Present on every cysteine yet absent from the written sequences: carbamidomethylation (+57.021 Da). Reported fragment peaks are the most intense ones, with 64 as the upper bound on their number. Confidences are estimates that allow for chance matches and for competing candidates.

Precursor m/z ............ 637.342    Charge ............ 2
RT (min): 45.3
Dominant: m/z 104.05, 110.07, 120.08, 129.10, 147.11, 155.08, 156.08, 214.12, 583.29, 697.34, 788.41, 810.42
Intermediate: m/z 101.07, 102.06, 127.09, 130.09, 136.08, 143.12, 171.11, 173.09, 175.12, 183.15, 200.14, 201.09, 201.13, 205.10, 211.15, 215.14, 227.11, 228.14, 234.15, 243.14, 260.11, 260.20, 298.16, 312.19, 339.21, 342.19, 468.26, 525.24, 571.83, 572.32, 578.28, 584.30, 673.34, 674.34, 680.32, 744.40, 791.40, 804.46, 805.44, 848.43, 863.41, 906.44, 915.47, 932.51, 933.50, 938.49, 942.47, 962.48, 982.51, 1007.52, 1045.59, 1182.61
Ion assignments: nothing assigned
Assignment: unidentified
Measured neutral mass: 1272.669 Da

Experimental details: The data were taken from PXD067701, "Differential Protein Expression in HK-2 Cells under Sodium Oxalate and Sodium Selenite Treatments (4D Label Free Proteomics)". organism=Homo sapiens. Experimental condition: strain: HK-2; material: cells. Protein cleavage by trypsin. Run on Q Exactive, fragmented with HCD.